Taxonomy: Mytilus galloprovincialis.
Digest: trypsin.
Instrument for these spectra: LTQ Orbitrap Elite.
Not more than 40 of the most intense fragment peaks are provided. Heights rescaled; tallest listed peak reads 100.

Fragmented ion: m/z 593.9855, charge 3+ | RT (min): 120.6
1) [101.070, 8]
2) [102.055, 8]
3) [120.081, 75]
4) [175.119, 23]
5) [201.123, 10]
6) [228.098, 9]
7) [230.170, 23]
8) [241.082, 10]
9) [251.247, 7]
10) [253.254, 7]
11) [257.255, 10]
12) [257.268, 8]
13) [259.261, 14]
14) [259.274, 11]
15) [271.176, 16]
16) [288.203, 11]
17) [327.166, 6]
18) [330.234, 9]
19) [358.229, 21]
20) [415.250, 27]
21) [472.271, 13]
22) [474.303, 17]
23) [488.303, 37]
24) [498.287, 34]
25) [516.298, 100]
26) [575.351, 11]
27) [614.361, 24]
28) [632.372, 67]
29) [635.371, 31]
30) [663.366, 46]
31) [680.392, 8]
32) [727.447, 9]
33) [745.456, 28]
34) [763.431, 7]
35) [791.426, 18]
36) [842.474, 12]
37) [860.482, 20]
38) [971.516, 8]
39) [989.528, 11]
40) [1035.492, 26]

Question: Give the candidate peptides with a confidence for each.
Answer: (+229.16)-QGTFQEDLGTSVLR
Probability: 99%

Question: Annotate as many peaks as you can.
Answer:
imm Q	101.07
imm E	102.06
imm F	120.08
y1	175.12
whole tag	230.17
y2-NH3	271.18
y2	288.20
a1	330.23
b1	358.23
b2	415.25
y4	474.30
a3	488.30
b3-H2O	498.29
b3	516.30
y5	575.35
y6-H2O	614.36
y6	632.37
a4	635.37
b4	663.37
y7-H2O	727.45
y7	745.46
a5	763.43
b5	791.43
y8-H2O	842.47
y8	860.48
y9-H2O	971.52
y9	989.53
b7	1035.49

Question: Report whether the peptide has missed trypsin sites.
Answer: Missed cleavages: none.

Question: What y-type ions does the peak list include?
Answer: y1, y2, y4, y5, y6, y7, y8 and y9.

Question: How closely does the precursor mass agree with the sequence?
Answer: Calc. m/z 593.9861, error -1.1 ppm.

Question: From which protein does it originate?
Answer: Uncharacterized protein (MGAL_10B050894, A0A8B6H2S7), residues 215 to 228 (not unique: other genes encoding it, 1).